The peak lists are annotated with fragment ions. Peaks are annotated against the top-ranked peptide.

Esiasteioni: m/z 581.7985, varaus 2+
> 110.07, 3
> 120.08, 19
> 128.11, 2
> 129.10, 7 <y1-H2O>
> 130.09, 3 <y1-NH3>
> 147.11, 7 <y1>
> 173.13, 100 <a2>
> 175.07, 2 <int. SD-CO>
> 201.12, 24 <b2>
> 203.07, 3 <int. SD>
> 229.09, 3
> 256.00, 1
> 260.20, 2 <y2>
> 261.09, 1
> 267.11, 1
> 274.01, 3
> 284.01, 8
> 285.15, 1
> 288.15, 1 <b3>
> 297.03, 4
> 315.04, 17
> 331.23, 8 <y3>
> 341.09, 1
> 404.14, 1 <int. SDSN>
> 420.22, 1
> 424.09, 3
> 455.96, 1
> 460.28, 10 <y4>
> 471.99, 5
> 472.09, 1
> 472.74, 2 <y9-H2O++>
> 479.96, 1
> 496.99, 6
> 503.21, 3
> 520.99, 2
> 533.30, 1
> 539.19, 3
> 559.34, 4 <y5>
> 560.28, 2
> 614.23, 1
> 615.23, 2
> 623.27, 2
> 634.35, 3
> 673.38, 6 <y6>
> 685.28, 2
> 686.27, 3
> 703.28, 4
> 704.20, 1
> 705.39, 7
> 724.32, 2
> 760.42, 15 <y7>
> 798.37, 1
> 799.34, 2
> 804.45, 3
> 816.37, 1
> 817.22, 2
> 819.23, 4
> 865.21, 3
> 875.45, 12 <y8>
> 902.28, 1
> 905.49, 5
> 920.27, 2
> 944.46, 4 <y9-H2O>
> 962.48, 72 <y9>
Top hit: SLSDSNVEALK, near certain, 99%
Modified residues: none | Mass error: -4.5 ppm | From protein: Acetyl-coenzyme A thioesterase (ACOT12, Q8WYK0) | Position in protein: 350-360 | Organism: Homo sapiens

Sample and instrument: Origin (species): Homo sapiens. Peptides were fragmented with HCD.